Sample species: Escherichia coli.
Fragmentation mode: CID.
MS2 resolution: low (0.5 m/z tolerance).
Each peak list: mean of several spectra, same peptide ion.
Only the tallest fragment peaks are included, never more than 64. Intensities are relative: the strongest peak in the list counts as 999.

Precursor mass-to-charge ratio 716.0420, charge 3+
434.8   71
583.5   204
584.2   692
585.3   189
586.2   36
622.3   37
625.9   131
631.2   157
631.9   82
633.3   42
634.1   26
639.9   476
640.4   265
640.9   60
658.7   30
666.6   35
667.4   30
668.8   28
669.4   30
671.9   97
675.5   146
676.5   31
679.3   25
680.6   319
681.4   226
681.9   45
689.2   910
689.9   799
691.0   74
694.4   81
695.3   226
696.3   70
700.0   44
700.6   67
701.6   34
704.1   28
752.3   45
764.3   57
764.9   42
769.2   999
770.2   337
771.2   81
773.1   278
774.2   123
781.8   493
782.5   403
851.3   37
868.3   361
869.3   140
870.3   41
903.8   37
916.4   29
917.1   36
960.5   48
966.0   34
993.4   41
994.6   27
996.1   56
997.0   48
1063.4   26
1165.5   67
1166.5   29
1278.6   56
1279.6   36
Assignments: y7 at 769.2; b13(2+) at 689.2; y5 at 584.2; b15(2+) at 781.8; b12(2+) at 639.9; y8 at 868.3; y7 iso1 at 770.2; b15-18(2+) at 773.1; y6-17 at 695.3; b11(2+) at 583.5; y5 iso1 at 585.3; b12-17(2+) or b12-18(2+) at 631.2; y8 iso1 at 869.3; y6-17 iso1 at 696.3; b11 at 1165.5; b12 at 1278.6; b19(2+) at 996.1; b18(2+) at 960.5; b9 at 993.4; y8-17 at 851.3; b12 iso1 at 1279.6; y18(2+) at 966.0; y13(2+) at 669.4; y17(2+) at 916.4; b11 iso1 at 1166.5; b9 iso1 at 994.6
Best match: TNVPHIFAIGDIVGQPM(+15.99)LAH - 0.99
Modified residues: oxidation on M17
Protein match: Dihydrolipoyl dehydrogenase (lpdA, P0A9P0)
Order not fixed by the main ion series: T1-N2, P4-F7, A8-I9, G10-D11, G14-Q15, P16-L18